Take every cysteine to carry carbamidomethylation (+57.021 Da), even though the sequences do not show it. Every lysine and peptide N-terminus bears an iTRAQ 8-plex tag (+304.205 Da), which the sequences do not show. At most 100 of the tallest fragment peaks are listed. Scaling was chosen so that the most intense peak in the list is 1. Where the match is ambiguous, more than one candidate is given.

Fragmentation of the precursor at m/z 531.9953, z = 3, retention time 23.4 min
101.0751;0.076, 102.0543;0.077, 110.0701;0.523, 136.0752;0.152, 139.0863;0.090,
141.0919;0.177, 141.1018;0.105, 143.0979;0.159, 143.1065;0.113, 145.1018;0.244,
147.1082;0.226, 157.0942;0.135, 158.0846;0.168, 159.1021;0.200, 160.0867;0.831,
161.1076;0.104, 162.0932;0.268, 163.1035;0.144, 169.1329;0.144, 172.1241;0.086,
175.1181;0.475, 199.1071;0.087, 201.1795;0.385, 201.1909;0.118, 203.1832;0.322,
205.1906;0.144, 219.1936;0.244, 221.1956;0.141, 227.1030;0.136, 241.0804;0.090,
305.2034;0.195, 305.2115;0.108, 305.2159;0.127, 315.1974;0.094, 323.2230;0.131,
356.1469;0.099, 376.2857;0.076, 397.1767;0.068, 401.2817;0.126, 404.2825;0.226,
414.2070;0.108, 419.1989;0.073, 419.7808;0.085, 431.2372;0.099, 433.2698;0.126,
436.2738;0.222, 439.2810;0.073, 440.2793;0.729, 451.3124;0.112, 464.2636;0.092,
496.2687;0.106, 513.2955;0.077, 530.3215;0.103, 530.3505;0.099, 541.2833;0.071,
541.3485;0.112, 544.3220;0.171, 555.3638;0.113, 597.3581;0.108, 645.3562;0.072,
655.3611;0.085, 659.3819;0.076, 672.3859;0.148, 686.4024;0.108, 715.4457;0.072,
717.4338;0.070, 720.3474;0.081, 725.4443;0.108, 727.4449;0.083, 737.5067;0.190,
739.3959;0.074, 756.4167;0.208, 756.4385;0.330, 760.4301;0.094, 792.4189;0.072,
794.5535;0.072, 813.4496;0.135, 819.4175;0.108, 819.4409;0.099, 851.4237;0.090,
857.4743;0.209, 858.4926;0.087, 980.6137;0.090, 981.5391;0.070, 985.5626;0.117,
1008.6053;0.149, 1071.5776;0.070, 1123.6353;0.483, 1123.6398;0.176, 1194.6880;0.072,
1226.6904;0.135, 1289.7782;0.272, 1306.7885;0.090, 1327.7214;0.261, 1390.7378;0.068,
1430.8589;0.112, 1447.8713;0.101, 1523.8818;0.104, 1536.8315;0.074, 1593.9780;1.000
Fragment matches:
* 102.05 = immonium E
* 175.12 = y1
* 305.21 = tag ion
* 401.28 = y3
* 419.78 = b2(2+)
* 513.30 = y4-NH3
* 530.32 = y4
* 597.36 = b5(2+)
* 659.38 = y5
* 737.51 = b1
* 739.40 = y6-NH3
* 756.42 = y6
* 857.47 = y7
* 1289.78 = b6-NH3
* 1306.79 = b6
* 1593.98 = precursor
Possible sequences:
* KTPEELLR	probable
Mods: only the fixed ones | Theoretical neutral mass: 1592.9711 Da | Precursor error: -4.4 ppm | Bonds covered: 7 of 7 | Protein match: Charged multivesicular body protein 2a (Chmp2a, Q9DB34) | Residues: 9-16 | Organism: Mus musculus | Neutral mass: 1592.964 Da

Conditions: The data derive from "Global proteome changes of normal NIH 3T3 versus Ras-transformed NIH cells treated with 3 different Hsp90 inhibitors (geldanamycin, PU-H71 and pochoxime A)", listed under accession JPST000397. Sample origin: Mus musculus. An isogenic pair of normal and Ras-transformed NIH-3T3 mouse fibroblasts was used to test how three chemically different Hsp90 inhibitors (geldanamycin, PU-H71, pochoxime A) change the proteome, and whether transformed cells are more sensitive. Cells were treated at IC25 doses or with DMSO for 24 h, and the eight conditions were multiplexed with iTRAQ 8-plex in three biological experiments, each fractionated before LC-MS/MS. Sample conditions: material: cultured fibroblast cells; time: 24 h treatment; medium: DMEM with 10% fetal bovine serum; mixed in run: normal NIH-3T3 and Ras-transformed NIH-3T3 cells treated with vehicle (DMSO), geldanamycin, PU-H71 or pochoxime A. Digestion: trypsin. Note that the instrument was TripleTOF 5600.